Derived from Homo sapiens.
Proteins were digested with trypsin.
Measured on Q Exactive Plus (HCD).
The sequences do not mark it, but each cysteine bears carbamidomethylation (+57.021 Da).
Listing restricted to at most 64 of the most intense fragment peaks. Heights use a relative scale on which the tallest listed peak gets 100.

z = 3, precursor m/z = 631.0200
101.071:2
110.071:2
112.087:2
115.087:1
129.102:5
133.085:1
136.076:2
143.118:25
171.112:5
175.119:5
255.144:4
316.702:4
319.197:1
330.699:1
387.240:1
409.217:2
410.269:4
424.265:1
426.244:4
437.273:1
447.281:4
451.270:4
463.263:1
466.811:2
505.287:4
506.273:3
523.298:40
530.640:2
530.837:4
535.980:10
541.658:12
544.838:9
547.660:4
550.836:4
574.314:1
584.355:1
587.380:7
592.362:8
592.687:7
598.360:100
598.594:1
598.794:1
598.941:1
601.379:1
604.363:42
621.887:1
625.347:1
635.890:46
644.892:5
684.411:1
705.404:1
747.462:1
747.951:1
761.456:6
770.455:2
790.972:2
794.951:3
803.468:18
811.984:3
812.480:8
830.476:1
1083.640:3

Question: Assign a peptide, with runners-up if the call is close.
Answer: AVPGRRPILQLS[+79.9663]PPGPR
Est. probability: 99%

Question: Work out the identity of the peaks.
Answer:
175.119	y1
426.244	y4
523.298	y5
574.314	y15+++
171.112	b2
319.197	b6++
424.265	b8++
544.838	b10++
601.379	b11++
255.144	y2-NH3
409.217	y4-NH3
506.273	y5-NH3
705.404	y7-H3PO4
811.984	y15-H3PO4++
635.890	b12-H3PO4++
684.411	b13-H3PO4++
761.456	b15-H3PO4++
143.118	a2
598.360	p-H3PO4+++
625.347	p-NH3+++
101.071	Imm-Q
112.087	Imm-R-NH3